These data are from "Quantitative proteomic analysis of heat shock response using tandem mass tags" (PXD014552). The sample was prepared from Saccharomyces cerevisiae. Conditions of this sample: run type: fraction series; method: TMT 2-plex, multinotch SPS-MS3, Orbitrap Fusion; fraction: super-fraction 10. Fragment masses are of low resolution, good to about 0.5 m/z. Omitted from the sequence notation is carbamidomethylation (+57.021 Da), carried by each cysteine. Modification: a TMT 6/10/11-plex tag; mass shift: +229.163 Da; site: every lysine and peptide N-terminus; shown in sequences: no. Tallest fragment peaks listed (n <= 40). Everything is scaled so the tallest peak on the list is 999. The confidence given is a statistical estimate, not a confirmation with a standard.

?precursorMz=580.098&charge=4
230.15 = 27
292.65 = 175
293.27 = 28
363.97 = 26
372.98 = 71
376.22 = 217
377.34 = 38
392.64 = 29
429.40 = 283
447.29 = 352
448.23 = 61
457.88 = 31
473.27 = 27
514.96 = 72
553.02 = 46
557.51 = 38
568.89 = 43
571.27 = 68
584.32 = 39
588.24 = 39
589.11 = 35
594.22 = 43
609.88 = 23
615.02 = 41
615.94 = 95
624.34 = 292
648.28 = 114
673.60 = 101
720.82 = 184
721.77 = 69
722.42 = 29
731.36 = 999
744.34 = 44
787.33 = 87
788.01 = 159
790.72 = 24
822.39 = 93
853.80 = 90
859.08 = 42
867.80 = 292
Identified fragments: b9++ (731.36) | y2 (447.29) | b11++ (867.80) | b7++ or b12+++ (624.34) | y5++ or y2-H2O (429.40) | y1 (376.22) | y3++ (292.65) | b13+++ (648.28) | b8++ (673.60) | b10++ (787.33) | b5++ (514.96) | y2 isotope (448.23) | y4 (744.34) | y3 (584.32) | b3 (557.51) | y1 isotope (377.34) | b4++ (457.88)
Candidates:
1. TLLKNFAVDLCHAK | high, 99%
Mods: only the fixed ones
Chemical formula: C97[13C]12H180N23[15N]3O26S
Share of listed intensity explained: 71%
From protein: GMP synthase [glutamine-hydrolyzing] (GUA1, P38625)
Protein's organism: Saccharomyces cerevisiae
Precursor neutral mass: 2316.363 Da
Stretches of unproven order: T1-L3, F6-V8